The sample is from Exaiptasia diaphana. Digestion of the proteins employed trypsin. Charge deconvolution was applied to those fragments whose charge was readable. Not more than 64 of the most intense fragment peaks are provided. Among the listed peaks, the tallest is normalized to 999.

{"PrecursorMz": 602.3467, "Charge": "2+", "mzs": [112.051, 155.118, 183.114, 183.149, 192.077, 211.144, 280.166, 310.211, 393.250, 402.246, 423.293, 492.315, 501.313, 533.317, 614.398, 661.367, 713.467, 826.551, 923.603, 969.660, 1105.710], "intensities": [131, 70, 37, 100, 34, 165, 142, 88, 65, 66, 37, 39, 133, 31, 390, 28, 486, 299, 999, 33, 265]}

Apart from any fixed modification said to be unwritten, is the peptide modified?
Yes, the peptide is modified: phosphorylation on S1.

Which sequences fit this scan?
S(ph)LPLVLVQVR
Estimated probability: 0.99

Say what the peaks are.
923.603 -> y8, 713.467 -> y6, 614.398 -> y5, 826.551 -> y7, 211.144 -> internal LP, 280.166 -> b3-H3PO4, 501.313 -> y4, 183.149 -> internal LP-CO, 310.211 -> internal PLV, 402.246 -> y3, 393.250 -> b4-H3PO4, 492.315 -> b5-H3PO4, 423.293 -> internal LPLV, 183.114 -> b2-H3PO4

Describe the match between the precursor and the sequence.
Computed m/z 602.3467, giving 0.0 ppm error.

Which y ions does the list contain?
y3, y4, y5, y6, y7 and y8.

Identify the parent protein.
CAP-Gly domain-containing protein (A0A913XCV4), residues 566 to 575.

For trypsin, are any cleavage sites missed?
There are none.